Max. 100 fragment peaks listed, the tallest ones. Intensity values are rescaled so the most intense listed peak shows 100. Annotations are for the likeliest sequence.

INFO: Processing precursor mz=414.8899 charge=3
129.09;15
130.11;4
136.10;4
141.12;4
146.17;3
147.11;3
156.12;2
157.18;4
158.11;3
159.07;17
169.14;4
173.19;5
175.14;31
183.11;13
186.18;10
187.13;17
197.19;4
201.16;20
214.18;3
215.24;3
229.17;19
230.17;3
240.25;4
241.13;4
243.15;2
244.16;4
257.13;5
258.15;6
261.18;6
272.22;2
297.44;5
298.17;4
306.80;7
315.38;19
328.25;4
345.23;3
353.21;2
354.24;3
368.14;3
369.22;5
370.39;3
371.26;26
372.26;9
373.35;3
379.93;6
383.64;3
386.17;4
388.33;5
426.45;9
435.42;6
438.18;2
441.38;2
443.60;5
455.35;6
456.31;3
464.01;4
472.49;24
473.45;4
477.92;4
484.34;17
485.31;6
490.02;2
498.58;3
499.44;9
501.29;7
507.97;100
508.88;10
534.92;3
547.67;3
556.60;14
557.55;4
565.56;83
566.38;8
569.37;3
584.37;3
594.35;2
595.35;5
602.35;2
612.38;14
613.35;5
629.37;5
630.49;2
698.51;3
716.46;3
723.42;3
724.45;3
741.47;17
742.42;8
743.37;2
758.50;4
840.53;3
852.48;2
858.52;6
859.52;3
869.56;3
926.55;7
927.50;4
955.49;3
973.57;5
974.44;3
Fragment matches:
m/z 175.14: y1
m/z 315.38: y5(2+) or y9(3+)
m/z 472.49: y9(2+)
m/z 612.38: y5-17
m/z 613.35: y5-17 isotope
m/z 629.37: y5
m/z 630.49: y5 isotope
Putative peptide: [Acetyl]-QELSGGARINR, 0.55
Measured neutral mass: 1241.648 Da

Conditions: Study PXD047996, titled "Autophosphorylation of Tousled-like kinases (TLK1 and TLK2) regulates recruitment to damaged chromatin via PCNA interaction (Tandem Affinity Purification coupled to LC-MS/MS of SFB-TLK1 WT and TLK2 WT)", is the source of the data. Taxon: Homo sapiens. Sample conditions: strain: HEK293T; material: cell lysate, soluble fraction; genotype: overexpression of SFB-tagged TLK1 wild type; treatment: bait SFB-TLK1; time: 24 hours after transfection; medium: DMEM with 10% fetal bovine serum; extract: tandem affinity purification (streptavidin, S-protein). Source instrument: Orbitrap Fusion. MS2 resolution: low (0.5 m/z tolerance).